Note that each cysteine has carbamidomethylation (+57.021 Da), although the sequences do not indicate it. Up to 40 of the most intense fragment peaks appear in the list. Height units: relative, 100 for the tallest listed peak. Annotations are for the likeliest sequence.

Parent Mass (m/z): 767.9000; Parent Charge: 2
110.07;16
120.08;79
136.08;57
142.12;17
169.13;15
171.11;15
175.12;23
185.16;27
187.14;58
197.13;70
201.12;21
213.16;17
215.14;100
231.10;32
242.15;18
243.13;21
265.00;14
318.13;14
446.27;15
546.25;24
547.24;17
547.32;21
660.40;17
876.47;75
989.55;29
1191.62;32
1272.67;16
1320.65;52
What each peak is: y1 +R = 175.12; y4 +ASI = 446.27; y5 +T = 547.32; y6 +L = 660.40; y8 +SQ(deam) = 876.47; y9 +L = 989.55; y11 +SD = 1191.62; y12 +E = 1320.65; b2 +IT = 215.14; b5 +ESD = 546.25; b2-H2O = 197.13; a2 = 187.14; int. LS = 201.12; int. TE = 231.10; int. Q(deam)L = 243.13; int. TES = 318.13
Top candidate: ITESDLSQ(deam)LTASIR, 99%
Modified residues: deamidation on Q8; Precursor error: -2.1 ppm; Explained intensity: 66%; Bond coverage: 8 of 13; From protein: Filamin-C (FLNC, Q14315); Taxon: Homo sapiens; Precursor neutral mass: 1533.785 Da; Order not fixed by the main ion series: I1-T2, S4-D5, S7-Q8, A11-I13

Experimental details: Organism(s): Homo sapiens. Cleaved with trypsin. Fragmentation type: HCD.